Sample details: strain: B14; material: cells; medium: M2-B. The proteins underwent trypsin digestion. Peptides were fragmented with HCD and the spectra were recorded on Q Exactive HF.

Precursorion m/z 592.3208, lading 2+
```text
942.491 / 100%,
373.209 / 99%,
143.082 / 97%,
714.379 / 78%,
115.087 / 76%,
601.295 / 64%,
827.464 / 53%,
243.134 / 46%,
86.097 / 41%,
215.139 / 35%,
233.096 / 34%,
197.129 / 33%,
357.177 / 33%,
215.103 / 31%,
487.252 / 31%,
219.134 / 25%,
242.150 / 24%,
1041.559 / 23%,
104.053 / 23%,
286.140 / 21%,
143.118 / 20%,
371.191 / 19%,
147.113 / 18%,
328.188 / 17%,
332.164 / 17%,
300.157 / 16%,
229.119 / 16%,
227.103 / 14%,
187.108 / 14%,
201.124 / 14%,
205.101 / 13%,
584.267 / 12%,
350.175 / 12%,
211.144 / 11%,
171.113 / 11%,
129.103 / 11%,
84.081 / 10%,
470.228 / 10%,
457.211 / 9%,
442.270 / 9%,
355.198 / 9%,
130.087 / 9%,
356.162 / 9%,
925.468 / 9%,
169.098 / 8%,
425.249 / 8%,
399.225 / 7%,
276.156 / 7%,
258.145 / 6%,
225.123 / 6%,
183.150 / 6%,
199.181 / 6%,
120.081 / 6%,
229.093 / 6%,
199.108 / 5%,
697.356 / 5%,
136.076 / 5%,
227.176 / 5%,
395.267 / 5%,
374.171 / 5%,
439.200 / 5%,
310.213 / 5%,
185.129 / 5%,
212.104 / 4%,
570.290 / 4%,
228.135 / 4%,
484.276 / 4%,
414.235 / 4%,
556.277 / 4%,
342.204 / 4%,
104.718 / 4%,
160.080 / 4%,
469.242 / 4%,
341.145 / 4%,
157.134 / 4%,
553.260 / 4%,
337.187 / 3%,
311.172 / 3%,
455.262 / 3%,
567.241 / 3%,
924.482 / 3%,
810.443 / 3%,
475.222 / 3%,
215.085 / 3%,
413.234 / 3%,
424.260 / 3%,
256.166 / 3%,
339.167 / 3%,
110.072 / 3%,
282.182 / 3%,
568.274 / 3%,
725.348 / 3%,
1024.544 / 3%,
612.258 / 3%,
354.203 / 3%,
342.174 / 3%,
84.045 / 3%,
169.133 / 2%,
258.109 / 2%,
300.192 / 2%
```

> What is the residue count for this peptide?
The peptide is 11 residues long.

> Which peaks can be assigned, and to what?
147.113 -> y1+; 276.156 -> y2+; 373.209 -> y3+; 487.252 -> y4+; 601.295 -> y5+; 714.379 -> y6+; 827.464 -> y7+; 414.235 -> y7++; 942.491 -> y8+; 1041.559 -> y9+; 143.082 -> b2+; 242.150 -> b3+; 357.177 -> b4+; 129.103 -> y1-H2O+; 130.087 -> y1-NH3+; 258.145 -> y2-H2O+; 355.198 -> y3-H2O+; 469.242 -> y4-H2O+; 470.228 -> y4-NH3+; 584.267 -> y5-NH3+; 697.356 -> y6-NH3+; 810.443 -> y7-NH3+; 924.482 -> y8-H2O+; 925.468 -> y8-NH3+; 339.167 -> b4-H2O+; 115.087 -> a2+; 143.118 -> int AV-CO; 171.113 -> int AV; 187.108 -> int VD-CO; 199.108 -> int PE-CO; 199.181 -> int LL-CO; 201.124 -> int DL-CO; 212.104 -> int NP; 215.103 -> int VD; 227.103 -> int PE; 227.176 -> int LL; 228.135 -> int LN; 229.093 -> int NN; 229.119 -> int DL; 286.140 -> int AVD; 328.188 -> int VDL; 341.145 -> int NPE; 342.204 -> int DLL; 399.225 -> int AVDL; 455.262 -> int LLNN; 84.045 -> imm E-H2O; 84.081 -> imm K-NH3; 86.097 -> imm L/I

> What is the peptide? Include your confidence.
AAVDLLNNPEK
Match confidence: near certain
Alternative assignments: n/a